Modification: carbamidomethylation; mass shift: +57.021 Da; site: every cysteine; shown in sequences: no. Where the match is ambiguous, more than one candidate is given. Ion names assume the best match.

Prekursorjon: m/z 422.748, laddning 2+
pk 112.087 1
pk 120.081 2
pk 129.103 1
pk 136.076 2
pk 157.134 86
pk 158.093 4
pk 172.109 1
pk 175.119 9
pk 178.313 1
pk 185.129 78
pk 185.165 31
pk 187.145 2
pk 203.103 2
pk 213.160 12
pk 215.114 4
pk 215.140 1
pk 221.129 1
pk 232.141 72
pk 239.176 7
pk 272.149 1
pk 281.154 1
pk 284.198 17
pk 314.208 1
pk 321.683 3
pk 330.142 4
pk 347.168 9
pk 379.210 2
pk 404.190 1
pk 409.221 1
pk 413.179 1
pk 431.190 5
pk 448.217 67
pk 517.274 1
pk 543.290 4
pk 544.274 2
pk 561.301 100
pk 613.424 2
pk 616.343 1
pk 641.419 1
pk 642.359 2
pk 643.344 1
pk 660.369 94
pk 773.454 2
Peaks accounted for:
imm. R-NH3 112.087
a2 157.134
y1-NH3 158.093
y1 175.119
b2 185.129
int(LV-CO) 185.165
int(IT-CO) 187.145
int(LV) 213.160
y2-NH3 215.114
int(IT) 215.140
y2 232.141
y5-H2O++ 272.149
y5++ 281.154
b3 284.198
int(VIT) 314.208
y6-H2O++ 321.683
y3-NH3 330.142
y3 347.168
y4-NH3 431.190
y4 448.217
y5-H2O 543.290
y5-NH3 544.274
y5 561.301
y6-H2O 642.359
y6-NH3 643.344
y6 660.369
y7 773.454
Possible sequences:
1. ALVITDGR (confidence 99%)
Mods: none
Chemical formula: C36H65N11O12
Monoisotopic mass: 843.4814 Da
Intensity explained: 96%
Bonds covered: 7 of 7
Source protein: Collagen alpha-1(VI) chain (COL6A1, P12109)
Location: 724-731
Species: Homo sapiens
Measured neutral mass: 843.481 Da
Peptide ends: one end was not made by the enzyme

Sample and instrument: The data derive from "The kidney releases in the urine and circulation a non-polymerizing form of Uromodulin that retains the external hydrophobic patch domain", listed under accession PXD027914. The sample was sourced from Homo sapiens. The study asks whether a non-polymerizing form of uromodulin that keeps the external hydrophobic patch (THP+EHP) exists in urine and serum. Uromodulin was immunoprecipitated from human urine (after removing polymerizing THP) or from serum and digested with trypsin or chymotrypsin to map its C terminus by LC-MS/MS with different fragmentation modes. The protease used was trypsin. Which fragmentation method? HCD.